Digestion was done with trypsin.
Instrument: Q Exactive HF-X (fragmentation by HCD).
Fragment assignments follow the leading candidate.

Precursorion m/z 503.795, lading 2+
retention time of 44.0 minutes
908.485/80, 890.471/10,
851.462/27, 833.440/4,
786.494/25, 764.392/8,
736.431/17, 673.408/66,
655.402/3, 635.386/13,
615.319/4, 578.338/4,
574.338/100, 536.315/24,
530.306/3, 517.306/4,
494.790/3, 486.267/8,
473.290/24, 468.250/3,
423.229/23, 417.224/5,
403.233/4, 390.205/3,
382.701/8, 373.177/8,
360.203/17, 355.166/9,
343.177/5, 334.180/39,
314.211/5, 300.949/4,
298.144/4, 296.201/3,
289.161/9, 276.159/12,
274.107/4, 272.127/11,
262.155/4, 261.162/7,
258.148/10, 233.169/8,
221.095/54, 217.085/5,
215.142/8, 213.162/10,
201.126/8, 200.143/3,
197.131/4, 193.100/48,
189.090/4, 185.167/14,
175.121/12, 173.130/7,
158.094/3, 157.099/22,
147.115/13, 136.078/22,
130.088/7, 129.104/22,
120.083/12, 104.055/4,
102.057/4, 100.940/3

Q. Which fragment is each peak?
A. y1 +R 175.121 | y3 +AN 360.203 | y4 +I 473.290 | y5 +T 574.338 | y6 +V 673.408 | y7 +L 786.494 | b2 +GY 221.095 | b3 +L 334.180 | y1-NH3 158.094 | y3-NH3 343.177 | y6-H2O 655.402 | a2 193.100 | prec-H2O^2 494.790 | int VT-CO 173.130 | int LV-CO 185.167 | int TI-H2O 197.131 | int VT 201.126 | int LV 213.162 | int TI 215.142 | int LVT-H2O 296.201 | int LVT 314.211 | Imm-Y 136.078

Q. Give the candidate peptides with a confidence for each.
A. GYLVTIANR
Certainty: 99%
Probably mixed in: VGDTVLFEK, charge 2, m/z 504.28; its peaks: y1 147.115 | b2 157.099 | b3 272.127 | y2 276.159 | b4 373.177 | y3 423.229 | y4 536.315 | y5 635.386 | y6 736.431 | y7 851.462 | y8 908.485